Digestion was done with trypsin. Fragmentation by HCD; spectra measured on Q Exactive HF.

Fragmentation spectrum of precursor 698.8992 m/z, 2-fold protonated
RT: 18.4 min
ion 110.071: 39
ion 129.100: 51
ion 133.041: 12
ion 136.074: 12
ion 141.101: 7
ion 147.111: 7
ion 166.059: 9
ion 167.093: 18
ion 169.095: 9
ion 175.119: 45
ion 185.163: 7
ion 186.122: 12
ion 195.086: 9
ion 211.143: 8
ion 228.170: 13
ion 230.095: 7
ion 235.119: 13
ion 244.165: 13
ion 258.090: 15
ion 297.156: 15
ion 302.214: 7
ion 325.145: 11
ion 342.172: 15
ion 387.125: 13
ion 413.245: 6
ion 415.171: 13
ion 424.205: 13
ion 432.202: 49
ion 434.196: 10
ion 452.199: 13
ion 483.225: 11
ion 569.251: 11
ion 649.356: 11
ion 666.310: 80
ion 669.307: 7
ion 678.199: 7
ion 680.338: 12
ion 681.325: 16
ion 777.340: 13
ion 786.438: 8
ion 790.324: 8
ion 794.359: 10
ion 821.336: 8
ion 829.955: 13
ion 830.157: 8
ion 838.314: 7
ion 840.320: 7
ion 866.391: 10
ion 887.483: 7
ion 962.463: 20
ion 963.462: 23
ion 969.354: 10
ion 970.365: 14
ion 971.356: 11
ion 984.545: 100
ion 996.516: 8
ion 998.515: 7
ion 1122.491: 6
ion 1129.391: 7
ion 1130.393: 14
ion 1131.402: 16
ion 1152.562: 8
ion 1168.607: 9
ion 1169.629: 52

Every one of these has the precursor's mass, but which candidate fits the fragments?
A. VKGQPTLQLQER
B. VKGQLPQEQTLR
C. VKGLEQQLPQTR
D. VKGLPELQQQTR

Answer: A (VKGQPTLQLQER). Compare the matched b and y ions: 8 for A, 6 for B, 4 for C and 4 for D.

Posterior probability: 0.99
Peaks accounted for:
y1	175.12
b2-NH3	211.14
b2	228.17
b4	413.25
y11^2+	649.36
y6	786.44
y7	887.48
y8	984.55
y10	1169.63